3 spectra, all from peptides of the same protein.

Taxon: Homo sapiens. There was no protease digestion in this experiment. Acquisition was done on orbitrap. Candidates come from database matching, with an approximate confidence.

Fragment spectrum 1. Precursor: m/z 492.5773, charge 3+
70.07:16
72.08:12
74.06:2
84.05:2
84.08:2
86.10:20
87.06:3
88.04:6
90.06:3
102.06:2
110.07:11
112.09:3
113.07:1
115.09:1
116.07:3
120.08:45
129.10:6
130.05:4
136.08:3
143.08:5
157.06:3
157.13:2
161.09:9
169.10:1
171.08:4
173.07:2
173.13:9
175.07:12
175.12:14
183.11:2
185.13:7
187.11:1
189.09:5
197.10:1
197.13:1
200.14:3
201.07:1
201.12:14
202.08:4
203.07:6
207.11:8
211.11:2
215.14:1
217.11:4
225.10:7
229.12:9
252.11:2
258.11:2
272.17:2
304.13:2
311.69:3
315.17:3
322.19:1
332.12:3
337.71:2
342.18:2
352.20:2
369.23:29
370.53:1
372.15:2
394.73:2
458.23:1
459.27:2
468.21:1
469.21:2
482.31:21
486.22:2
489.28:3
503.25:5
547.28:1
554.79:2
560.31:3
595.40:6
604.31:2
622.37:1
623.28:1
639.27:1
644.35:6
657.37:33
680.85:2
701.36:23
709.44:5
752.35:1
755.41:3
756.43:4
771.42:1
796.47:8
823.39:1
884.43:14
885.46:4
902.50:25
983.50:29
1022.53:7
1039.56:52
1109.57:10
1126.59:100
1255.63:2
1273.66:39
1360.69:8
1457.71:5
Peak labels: 175.12 = y1 +R | 322.19 = y2 +F | 337.71 = y5^2 +PVR | 394.73 = y6^2 +N | 902.50 = y7 +N | 1039.56 = y8 +H | 1126.59 = y9 +S | 1273.66 = y10 +F | 1360.69 = y11 +S | 680.85 = y11^2 | 203.07 = b2 +DS | 771.42 = y6-NH3 | 885.46 = y7-NH3 | 1022.53 = y8-NH3 | 1109.57 = y9-NH3 | 554.79 = y9-H2O^2 | 332.12 = b3-H2O | 88.04 = a1 | 175.07 = a2 | 197.10 = internal-SH-CO | 197.13 = internal-PV | 225.10 = internal-SH | 252.11 = internal-HN | 70.07 = Imm-P | 72.08 = Imm-V | 87.06 = Imm-N | 110.07 = Imm-H | 112.09 = Imm-R-NH3 | 120.08 = Imm-F
Candidates, best first:
1. DSFSHNNPVRFR - 0.99
Likely interfering peptide: STSNIIPPR (2+, m/z 492.78): 189.09 = b2 | 272.17 = y2 | 369.23 = y3 | 482.31 = y4 | 503.25 = b5 | 595.40 = y5 | 709.44 = y6 | 796.47 = y7

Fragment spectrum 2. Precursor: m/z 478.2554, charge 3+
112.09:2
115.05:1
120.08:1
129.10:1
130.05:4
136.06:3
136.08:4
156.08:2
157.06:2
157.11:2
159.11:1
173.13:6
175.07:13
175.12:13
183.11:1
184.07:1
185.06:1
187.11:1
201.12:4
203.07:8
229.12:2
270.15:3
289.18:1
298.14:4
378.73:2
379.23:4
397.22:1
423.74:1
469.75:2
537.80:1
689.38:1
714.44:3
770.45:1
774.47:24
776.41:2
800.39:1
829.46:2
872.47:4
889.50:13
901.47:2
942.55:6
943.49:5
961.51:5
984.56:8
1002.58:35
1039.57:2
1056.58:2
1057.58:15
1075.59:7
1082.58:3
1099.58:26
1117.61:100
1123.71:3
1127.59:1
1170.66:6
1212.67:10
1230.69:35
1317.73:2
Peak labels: 175.12 = y1 +R | 774.47 = y6 | 889.50 = y7 +D | 1002.58 = y8 +I | 1117.61 = y9 +D | 1230.69 = y10 +I | 1317.73 = y11 +S | 203.07 = b2 +DS | 157.11 = y1-H2O | 378.73 = y6-H2O^2 | 379.23 = y6-NH3^2 | 872.47 = y7-NH3 | 185.06 = b2-H2O | 298.14 = b3-H2O | 175.07 = a2 | 173.13 = internal-SI-CO | 183.11 = internal-SI-H2O | 201.12 = internal-SI | 229.12 = internal-ID | 112.09 = Imm-R-NH3
Candidates, best first:
1. DSIDIDISSRRR - 0.99

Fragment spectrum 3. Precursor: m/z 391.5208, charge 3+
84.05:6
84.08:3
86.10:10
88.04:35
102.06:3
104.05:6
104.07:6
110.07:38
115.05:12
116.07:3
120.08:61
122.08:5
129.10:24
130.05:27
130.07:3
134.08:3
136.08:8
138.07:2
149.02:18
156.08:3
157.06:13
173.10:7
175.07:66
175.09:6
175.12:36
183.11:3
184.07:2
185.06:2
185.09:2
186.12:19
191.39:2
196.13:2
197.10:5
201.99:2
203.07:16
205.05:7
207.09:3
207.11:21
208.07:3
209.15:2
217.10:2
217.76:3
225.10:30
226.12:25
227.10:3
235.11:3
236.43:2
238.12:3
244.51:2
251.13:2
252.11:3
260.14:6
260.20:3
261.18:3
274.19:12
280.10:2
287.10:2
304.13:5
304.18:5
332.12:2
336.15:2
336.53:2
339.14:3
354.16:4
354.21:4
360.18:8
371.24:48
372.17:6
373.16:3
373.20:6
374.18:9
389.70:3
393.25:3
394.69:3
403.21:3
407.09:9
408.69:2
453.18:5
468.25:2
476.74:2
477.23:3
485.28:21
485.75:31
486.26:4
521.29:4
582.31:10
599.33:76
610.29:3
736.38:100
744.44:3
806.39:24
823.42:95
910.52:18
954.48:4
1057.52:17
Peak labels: 175.12 = y1 +R | 274.19 = y2 +V | 371.24 = y3 +P | 186.12 = y3^2 | 485.28 = y4 +N | 599.33 = y5 +N | 736.38 = y6 +H | 823.42 = y7 +S | 485.75 = y8^2 +F | 1057.52 = y9 +S | 203.07 = b2 +DS | 354.21 = y3-NH3 | 468.25 = y4-NH3 | 582.31 = y5-NH3 | 360.18 = y6-NH3^2 | 806.39 = y7-NH3 | 403.21 = y7-H2O^2 | 476.74 = y8-H2O^2 | 477.23 = y8-NH3^2 | 185.06 = b2-H2O | 88.04 = a1 | 175.07 = a2 | 197.10 = internal-SH-CO | 207.11 = internal-SF-CO | 217.10 = internal-SF-H2O | 225.10 = internal-SH | 235.11 = internal-SF | 252.11 = internal-HN | 339.14 = internal-SHN | 354.16 = internal-FSH-H2O | 372.17 = internal-FSH | 453.18 = internal-SHNN | 110.07 = Imm-H | 120.08 = Imm-F
Candidates, best first:
1. DSFSHNNPVR - 0.99

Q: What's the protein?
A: Histone-lysine N-methyltransferase KMT5B (KMT5B, Q4FZB7).

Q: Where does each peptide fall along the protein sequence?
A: DSFSHNNPVR (117-126), DSFSHNNPVRFR (117-128), DSIDIDISSRRR (865-876).

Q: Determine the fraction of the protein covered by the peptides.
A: Sequence coverage is 3% (24 of 885 residues).